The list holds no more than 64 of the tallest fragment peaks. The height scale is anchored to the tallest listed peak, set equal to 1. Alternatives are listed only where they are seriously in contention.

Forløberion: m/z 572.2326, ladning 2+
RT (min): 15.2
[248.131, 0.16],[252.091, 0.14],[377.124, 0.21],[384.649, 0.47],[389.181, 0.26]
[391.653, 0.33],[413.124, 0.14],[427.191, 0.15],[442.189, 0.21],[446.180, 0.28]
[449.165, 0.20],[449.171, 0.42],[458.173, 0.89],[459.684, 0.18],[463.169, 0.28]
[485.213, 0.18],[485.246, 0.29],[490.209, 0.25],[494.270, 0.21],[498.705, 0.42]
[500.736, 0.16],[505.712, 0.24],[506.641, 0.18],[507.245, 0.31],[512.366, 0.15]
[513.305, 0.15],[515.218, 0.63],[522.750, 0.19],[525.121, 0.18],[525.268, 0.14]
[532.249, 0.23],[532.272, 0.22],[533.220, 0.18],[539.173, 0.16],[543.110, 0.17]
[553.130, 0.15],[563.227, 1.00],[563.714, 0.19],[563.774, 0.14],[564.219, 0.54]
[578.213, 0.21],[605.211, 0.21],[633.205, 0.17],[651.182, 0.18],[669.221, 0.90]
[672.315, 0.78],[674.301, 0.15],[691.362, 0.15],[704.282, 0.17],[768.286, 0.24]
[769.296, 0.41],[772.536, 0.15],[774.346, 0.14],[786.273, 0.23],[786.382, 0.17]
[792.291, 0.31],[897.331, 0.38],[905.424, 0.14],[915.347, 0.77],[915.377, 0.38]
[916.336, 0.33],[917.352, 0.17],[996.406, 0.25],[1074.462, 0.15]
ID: DLY(+79.97)C(+57.02)HKVE
Confidence in the match: very likely
Could also be: none
Formula: C46H71N12O18PS; Error: +3.4 ppm; Share of listed intensity explained: 36%; Cleavages seen: 4 of 7; Measured neutral mass: 1142.451 Da
Assignments: y4-NH3 2+ = 248.131, b6 2+ = 449.171, y6 2+ = 458.173, y4-H2O = 494.270, b7 2+ = 498.705, y7-H2O 2+ = 505.712, precursor-H2O 2+ = 563.227, precursor-NH3 2+ = 563.714, int. Y(+79.97)C(+57.02)HK = 669.221, y5 = 672.315, b6 = 897.331, y6 = 915.347, b7 = 996.406

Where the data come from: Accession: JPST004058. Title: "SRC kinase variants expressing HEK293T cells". Sample organism: Homo sapiens. Sample conditions: strain: HEK293T; material: cell lysate; extract: TiO2 phosphopeptide enrichment. Proteolytic enzyme: trypsin.